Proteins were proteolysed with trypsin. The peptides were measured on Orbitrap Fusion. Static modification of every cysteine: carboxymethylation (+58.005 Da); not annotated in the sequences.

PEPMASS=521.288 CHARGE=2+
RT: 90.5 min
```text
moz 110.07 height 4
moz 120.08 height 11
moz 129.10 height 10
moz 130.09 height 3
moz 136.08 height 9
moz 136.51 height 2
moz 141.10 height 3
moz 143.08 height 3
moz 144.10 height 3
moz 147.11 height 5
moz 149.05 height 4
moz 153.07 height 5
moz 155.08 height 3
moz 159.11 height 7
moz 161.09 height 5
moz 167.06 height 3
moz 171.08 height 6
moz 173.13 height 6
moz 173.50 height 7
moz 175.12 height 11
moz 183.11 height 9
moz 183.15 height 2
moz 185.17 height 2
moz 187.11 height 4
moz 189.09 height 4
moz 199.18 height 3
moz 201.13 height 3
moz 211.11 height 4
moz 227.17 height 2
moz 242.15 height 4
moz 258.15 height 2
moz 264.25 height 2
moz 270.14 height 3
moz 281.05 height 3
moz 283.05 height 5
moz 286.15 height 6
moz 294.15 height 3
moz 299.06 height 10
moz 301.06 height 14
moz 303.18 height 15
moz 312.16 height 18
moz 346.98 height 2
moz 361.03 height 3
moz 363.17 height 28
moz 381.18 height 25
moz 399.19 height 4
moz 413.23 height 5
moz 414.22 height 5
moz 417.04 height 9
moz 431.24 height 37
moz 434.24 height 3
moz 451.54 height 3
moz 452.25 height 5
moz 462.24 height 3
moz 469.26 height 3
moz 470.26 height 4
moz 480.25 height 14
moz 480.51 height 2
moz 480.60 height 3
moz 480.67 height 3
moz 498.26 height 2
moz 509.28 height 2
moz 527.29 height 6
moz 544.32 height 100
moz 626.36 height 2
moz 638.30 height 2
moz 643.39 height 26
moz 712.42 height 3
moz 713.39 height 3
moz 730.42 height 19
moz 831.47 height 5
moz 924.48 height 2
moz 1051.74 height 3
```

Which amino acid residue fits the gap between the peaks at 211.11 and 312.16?
The gap equals 101.05 and corresponds to threonine (T), which has a residue mass of 101.05.

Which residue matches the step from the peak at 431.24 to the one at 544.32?
The separation is 113.08, consistent with leucine or isoleucine (L/I) at residue mass 113.08.

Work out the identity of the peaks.
y1 +R at 175.12, y2 +Q at 303.18, y3 +Q at 431.24, y4 +L at 544.32, y5 +V at 643.39, y6 +S at 730.42, y7 +T at 831.47, b2 +[Gln->pyro-Glu]-QV at 211.11, b3 +T at 312.16, b4 +S at 399.19, b5 +V at 498.26, y2-NH3 at 286.15, y3-H2O at 413.23, y3-NH3 at 414.22, y4-NH3 at 527.29, y5-NH3 at 626.36, y6-NH3 at 713.39, b3-H2O at 294.15, b4-H2O at 381.18, b5-H2O at 480.25, a2 at 183.11, a5 at 470.26, int. SV-CO at 159.11, int. TS-CO at 161.09, int. TS-H2O at 171.08, int. VT-CO at 173.13, int. SV at 187.11, int. TS at 189.09, int. VT at 201.13, int. LQ at 242.15

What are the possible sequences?
[Gln->pyro-Glu]-QVTSVLQQR
Confidence in the match: 99%
Next best: -

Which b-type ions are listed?
b2, b3, b4 and b5.

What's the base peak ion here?
What appears at m/z 544.32 is y4, namely the last 4 residues (LQQR), charge 1+.